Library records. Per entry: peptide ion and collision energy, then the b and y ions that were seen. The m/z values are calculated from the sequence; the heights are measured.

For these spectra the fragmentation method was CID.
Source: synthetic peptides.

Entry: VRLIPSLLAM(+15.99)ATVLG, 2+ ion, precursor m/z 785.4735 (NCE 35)
(369.261, 19) "b3+"
(482.345, 204) "b4+"
(591.357, 37) "b11++"
(641.881, 111) "b12++"
(678.349, 56) "y7+"
(691.415, 1000) "b13++"
(747.957, 574) "b14++"
(892.598, 74) "b8+"
(963.635, 37) "b9+"
(1088.602, 148) "y11+"
(1110.670, 37) "b10+"
(1181.708, 37) "b11+"
(1282.755, 56) "b12+"
(1381.824, 56) "b13+"

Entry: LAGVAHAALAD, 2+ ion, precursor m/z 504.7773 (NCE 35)
(185.128, 278) "b2+"
(205.082, 361) "y2+"
(242.150, 97) "b3+"
(275.161, 28) "b6++"
(299.153, 42) "y6++"
(318.166, 264) "y3+"
(334.672, 42) "y7++"
(341.218, 181) "b4+"
(346.198, 97) "b8++"
(384.206, 97) "y8++"
(389.203, 97) "y4+"
(402.740, 486) "b9++"
(412.255, 250) "b5+"
(438.259, 972) "b10++"
(448.235, 611) "y10++"
(460.240, 292) "y5+"
(549.314, 69) "b6+"
(597.299, 97) "y6+"
(620.352, 125) "b7+"
(668.336, 347) "y7+"
(691.389, 569) "b8+"
(767.405, 69) "y8+"
(804.473, 1000) "b9+"
(824.426, 542) "y9+"
(875.510, 361) "b10+"
(895.463, 167) "y10+"

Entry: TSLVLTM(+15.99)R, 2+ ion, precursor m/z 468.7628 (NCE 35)
(175.119, 40) "y1+"
(189.087, 110) "b2+"
(302.171, 240) "b3+"
(322.154, 100) "y2+"
(374.723, 300) "y6++"
(401.239, 400) "b4+"
(418.239, 50) "y7++"
(423.202, 460) "y3+"
(514.324, 150) "b5+"
(536.286, 1000) "y4+"
(615.371, 30) "b6+"
(635.354, 600) "y5+"
(748.439, 360) "y6+"
(762.407, 20) "b7+"
(835.471, 10) "y7+"

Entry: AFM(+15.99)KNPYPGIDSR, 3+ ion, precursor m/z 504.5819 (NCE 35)
(219.113, 12) "b2+"
(262.151, 61) "y2+"
(322.672, 354) "y6++"
(353.173, 73) "b6++"
(377.178, 12) "y3+"
(434.705, 463) "b7++"
(452.730, 12) "y8++"
(483.231, 49) "b8++"
(490.262, 24) "y4+"
(547.283, 49) "y5+"
(573.799, 24) "y10++"
(608.286, 24) "b5+"
(625.797, 49) "b11++"
(644.336, 1000) "y6+"
(647.316, 122) "y11++"
(868.402, 134) "b7+"

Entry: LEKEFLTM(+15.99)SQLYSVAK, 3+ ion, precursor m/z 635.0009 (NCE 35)
(218.150, 60) "y2+"
(243.134, 140) "b2+"
(284.160, 10) "y5++"
(317.218, 40) "y3+"
(371.229, 40) "b3+"
(404.250, 280) "y4+"
(431.239, 80) "b7++"
(448.248, 90) "y8++"
(500.271, 100) "b4+"
(504.757, 150) "b8++"
(521.766, 420) "y9++"
(548.273, 130) "b9++"
(567.314, 810) "y5+"
(572.289, 770) "y10++"
(612.302, 370) "b10++"
(628.831, 100) "y11++"
(647.340, 160) "b5+"
(668.844, 320) "b11++"
(680.398, 830) "y6+"
(702.366, 80) "y12++"
(750.376, 160) "b12++"
(760.424, 500) "b6+"
(766.887, 90) "y13++"
(793.892, 90) "b13++"
(808.456, 240) "y7+"
(830.934, 1000) "y14++"
(843.426, 150) "b14++"
(861.472, 280) "b7+"
(878.945, 160) "b15++"
(895.488, 870) "y8+"
(1008.507, 90) "b8+"
(1042.524, 150) "y9+"
(1095.539, 60) "b9+"
(1143.571, 20) "y10+"
(1223.598, 10) "b10+"

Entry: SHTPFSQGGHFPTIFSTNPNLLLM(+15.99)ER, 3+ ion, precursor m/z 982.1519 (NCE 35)
(326.146, 60) "b3+"
(451.197, 40) "y3+"
(501.276, 20) "y8++"
(518.733, 20) "b10++"
(564.281, 70) "y4+"
(570.267, 10) "b5+"
(592.268, 40) "b11++"
(677.365, 80) "y5+"
(691.318, 50) "b13++"
(725.872, 50) "y12++"
(747.860, 150) "b14++"
(785.358, 20) "b7+"
(790.449, 40) "y6+"
(821.394, 220) "b15++"
(842.379, 10) "b8+"
(864.910, 70) "b16++"
(881.464, 190) "y15++"
(899.401, 10) "b9+"
(904.492, 20) "y7+"
(915.434, 70) "b17++"
(954.998, 270) "y16++"
(972.455, 380) "b18++"
(1001.545, 570) "y8+"
(1020.982, 40) "b19++"
(1036.459, 50) "b10+"
(1052.038, 20) "y18++"
(1078.003, 20) "b20++"
(1080.549, 50) "y19++"
(1115.588, 190) "y9+"
(1134.545, 90) "b21++"
(1183.528, 140) "b11+"
(1188.094, 50) "y21++"
(1191.087, 100) "b22++"
(1216.635, 120) "y10+"
(1247.629, 90) "b23++"
(1261.628, 20) "y22++"
(1303.667, 130) "y11+"
(1310.155, 1000) "y23++"
(1321.147, 30) "b24++"
(1360.679, 310) "y24++"
(1381.628, 10) "b13+"
(1385.668, 20) "b25++"
(1450.736, 180) "y12+"
(1494.712, 10) "b14+"
(1563.820, 20) "y13+"
(1761.920, 60) "y15+"

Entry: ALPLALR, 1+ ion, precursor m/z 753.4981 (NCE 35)
(282.181, 1000) "b3+"
(288.203, 49) "y2+"
(359.240, 66) "y3+"
(395.265, 590) "b4+"
(466.302, 853) "b5+"
(472.324, 49) "y4+"
(569.377, 475) "y5+"
(579.386, 328) "b6+"
(682.461, 49) "y6+"

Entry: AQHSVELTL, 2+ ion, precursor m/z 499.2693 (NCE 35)
(233.150, 250) "y2+"
(346.234, 60) "y3+"
(383.198, 20) "b7++"
(424.194, 10) "b4+"
(433.722, 1000) "b8++"
(475.276, 40) "y4+"
(523.262, 50) "b5+"
(652.305, 100) "b6+"
(765.389, 420) "b7+"
(866.437, 170) "b8+"